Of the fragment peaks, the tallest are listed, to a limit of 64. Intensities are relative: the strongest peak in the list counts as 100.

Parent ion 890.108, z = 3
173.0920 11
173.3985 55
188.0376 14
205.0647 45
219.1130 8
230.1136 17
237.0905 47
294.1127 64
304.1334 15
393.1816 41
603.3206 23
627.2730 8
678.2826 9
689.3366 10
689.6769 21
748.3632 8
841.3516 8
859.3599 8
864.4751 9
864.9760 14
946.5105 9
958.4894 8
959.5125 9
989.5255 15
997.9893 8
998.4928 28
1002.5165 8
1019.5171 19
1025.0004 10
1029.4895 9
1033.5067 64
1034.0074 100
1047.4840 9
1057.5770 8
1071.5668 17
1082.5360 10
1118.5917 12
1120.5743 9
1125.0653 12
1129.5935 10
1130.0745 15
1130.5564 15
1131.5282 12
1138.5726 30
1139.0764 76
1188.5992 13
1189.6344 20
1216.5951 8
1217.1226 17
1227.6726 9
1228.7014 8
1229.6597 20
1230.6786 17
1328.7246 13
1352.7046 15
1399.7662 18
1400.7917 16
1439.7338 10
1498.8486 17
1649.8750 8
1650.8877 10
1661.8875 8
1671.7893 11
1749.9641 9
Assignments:
1034.01 → b21++ 13C
1139.08 → b23++ 13C
1033.51 → b21++
294.11 → y3
237.09 → y2
393.18 → y4
1138.57 → b23++
603.32 → y6
1399.77 → y15-CH4SO
230.11 → y3-CH4SO
304.13 → internal-VGM(ox)
1130.07 → b23-NH3++
1188.60 → y24-NH3++
173.09 → y2-CH4SO
1025.00 → b21-NH3++
1047.48 → b10
997.99 → b20++
219.11 → b2
859.36 → b8-H2O
627.27 → b6
Rank 1: FAGSTYSYGITGLSGAHPLNAPIVGM(ox)A - strong
Calculated monoisotopic mass: 2667.3003 Da
Intensity explained: 48%
Cleavages seen: 8 of 26
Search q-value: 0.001
Species: Ferrimicrobium acidiphilum
Observed mass: 2667.302 Da
Residues the ladder does not order: F1-A2, G3-Y6, S7-I10, T11-N20, P22-I23, M26-A27

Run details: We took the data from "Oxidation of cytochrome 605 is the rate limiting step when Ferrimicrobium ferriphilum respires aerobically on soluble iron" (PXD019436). Sampled organism(s): Ferrimicrobium acidiphilum DSM 19497. Recorded for this sample: run type: fraction series; strain: DSM 19497; material: cells; fraction: basic reverse phase fraction 03. The enzyme used for digestion was trypsin. The fragmentation method was HCD, and the measurements were made on Orbitrap Fusion.